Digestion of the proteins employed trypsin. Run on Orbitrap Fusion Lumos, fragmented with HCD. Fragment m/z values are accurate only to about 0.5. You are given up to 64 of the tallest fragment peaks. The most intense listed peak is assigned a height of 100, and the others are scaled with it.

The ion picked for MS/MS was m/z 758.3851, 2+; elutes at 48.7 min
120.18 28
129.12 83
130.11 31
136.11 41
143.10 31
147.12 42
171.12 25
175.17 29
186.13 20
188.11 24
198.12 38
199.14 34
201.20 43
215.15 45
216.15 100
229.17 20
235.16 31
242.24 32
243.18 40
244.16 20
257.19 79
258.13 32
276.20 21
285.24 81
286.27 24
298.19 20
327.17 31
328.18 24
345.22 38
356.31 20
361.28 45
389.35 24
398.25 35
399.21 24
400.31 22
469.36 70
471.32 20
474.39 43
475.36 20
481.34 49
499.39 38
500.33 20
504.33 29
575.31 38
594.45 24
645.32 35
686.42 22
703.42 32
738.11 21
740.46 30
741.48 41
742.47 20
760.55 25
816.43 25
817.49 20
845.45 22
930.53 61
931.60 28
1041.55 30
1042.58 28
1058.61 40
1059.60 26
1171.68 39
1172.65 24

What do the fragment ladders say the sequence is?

Charge 2+ and m/z 758.3851 put the neutral mass of the precursor at 1514.756 Da.

Reading from the C-terminal end, the y series starts at water plus a proton (19.018):
y1 147.12: +128.10 = K/Q
y2 276.20: +129.08 = E
y3 389.35: +113.15 = L/I
y4 504.33: +114.98 = D
y5 575.31: +70.98 = A
y6 703.42: +128.11 = K/Q
y7 816.43: +113.01 = L/I
y8 930.53: +114.10 = N
y9 1058.61: +128.08 = K/Q
y10 1171.68: +113.07 = L/I
MH+ minus the last y ion: 344.08 = residues left unassigned

Reading from the N-terminal end, the b series starts at a proton (1.007):
b2 216.15: +215.14 = possibly K/Q + S, or N + T
b3 345.22: +129.07 = E

These singly charged ions give only part of the sequence: {215.14}EL(K/Q)NL(K/Q)ADLE(K/Q). Read L as L or I.

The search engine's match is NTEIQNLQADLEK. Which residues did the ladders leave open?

The gap of 215.14 is NT, calculated 215.091.
The peptide's calculated mass is 1514.758 Da.

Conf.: 0.99
Identified fragments: [(147.12, "y1"), (276.20, "y2"), (389.35, "y3"), (504.33, "y4"), (575.31, "y5"), (703.42, "y6"), (816.43, "y7"), (930.53, "y8"), (1058.61, "y9"), (1171.68, "y10"), (216.15, "b2"), (345.22, "b3"), (129.12, "y1-H2O"), (686.42, "y6-NH3"), (1041.55, "y9-NH3"), (198.12, "b2-H2O"), (327.17, "b3-H2O"), (188.11, "a2"), (931.60, "y8 isotope"), (1059.60, "y9 isotope"), (1172.65, "y10 isotope")]